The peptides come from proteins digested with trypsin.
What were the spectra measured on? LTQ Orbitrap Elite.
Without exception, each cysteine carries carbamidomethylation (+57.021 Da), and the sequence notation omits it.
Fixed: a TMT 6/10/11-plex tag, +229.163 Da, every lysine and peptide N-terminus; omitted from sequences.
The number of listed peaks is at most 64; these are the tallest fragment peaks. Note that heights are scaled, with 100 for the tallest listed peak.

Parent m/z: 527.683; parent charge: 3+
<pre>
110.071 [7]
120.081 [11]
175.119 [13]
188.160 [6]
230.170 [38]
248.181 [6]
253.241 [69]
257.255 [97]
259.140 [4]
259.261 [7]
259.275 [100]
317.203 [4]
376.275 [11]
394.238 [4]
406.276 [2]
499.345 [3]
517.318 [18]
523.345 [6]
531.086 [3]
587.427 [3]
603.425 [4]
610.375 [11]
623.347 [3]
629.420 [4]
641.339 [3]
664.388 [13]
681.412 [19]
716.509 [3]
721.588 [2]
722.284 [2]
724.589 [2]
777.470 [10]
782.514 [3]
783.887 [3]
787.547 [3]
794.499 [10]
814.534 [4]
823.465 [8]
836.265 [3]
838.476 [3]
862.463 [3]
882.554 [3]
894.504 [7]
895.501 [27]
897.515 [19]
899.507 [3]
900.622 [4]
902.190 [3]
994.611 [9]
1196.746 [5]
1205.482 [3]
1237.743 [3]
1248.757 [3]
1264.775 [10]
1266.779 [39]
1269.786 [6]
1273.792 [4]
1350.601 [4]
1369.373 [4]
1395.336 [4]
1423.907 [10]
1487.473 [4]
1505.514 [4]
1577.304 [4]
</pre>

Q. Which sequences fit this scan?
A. KSLLASFK
Estimated confidence: high, 99%

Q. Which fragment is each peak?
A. 230.17: tag ion; 681.41: y4; 664.39: y4-NH3; 376.28: y1; 610.38: y3; 120.08: imm(F); 794.50: y5; 777.47: y5-NH3; 994.61: y7; 523.35: y2; 900.62: b4; 787.55: b3; 587.43: b1

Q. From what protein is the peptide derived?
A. Large subunit ribosomal protein L3e (MGAL_10B086701, A0A8B6D622), residues 351 to 358.

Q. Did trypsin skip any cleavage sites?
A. 1, namely after K1.

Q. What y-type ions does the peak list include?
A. y1, y2, y3, y4, y5 and y7.

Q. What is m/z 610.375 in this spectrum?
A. The ion observed at m/z 610.375 is y3. It represents the last 3 residues (SFK), charge 1+.